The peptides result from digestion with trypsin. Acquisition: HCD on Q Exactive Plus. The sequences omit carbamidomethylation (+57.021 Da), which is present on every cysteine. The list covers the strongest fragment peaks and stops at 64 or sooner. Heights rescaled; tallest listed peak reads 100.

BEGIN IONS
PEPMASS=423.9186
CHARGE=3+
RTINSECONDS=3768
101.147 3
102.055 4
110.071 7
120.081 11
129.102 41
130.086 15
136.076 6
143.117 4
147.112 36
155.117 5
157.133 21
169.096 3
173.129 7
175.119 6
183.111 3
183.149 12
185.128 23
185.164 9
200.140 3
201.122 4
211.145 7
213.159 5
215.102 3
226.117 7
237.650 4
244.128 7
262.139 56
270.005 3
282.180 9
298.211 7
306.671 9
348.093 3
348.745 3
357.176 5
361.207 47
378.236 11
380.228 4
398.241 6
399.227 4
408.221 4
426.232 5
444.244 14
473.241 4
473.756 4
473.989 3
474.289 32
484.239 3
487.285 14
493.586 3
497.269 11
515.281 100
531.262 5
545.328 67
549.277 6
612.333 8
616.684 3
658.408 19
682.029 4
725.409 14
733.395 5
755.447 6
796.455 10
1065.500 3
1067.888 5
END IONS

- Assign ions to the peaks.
  147.112: y(1) +K, 262.139: y(2) +D, 361.207: y(3) +V, 474.289: y(4) +I, 237.650: y(4)^2+, 545.328: y(5) +A, 658.408: y(6) +L, 378.236: y(7)^2+ +P, 444.244: b(4), 515.281: b(5) +A, 612.333: b(6) +P, 306.671: b(6)^2+, 796.455: b(8) +LA, 129.102: y(1)-18, 130.086: y(1)-17, 244.128: y(2)-18, 426.232: b(4)-18, 497.269: b(5)-18, 487.285: a(5), 157.133: int. LA-28, 169.096: int. AP, 173.129: int. LS-28, 183.111: int. LS-18, 183.149: int. PL-28, 185.128: int. LA, 185.164: int. IV-28, 201.122: int. LS, 211.145: int. PL, 213.159: int. IV, 215.102: int. VD, 282.180: int. APL, 298.211: int. LAI

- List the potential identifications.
  KLSDAPLAIVDK, probability 0.99

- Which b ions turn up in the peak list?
  b4, b5, b6 and b8.

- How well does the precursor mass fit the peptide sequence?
  The error is 0.0 ppm relative to the theoretical m/z of 423.9186.

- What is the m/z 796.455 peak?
  The peak at m/z 796.455 comes from b(8), that is, the first 8 residues (KLSDAPLA), charge 1+.

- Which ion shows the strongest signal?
  The annotation at m/z 515.281 is b(5), which stands for the first 5 residues (KLSDA), charge 1+.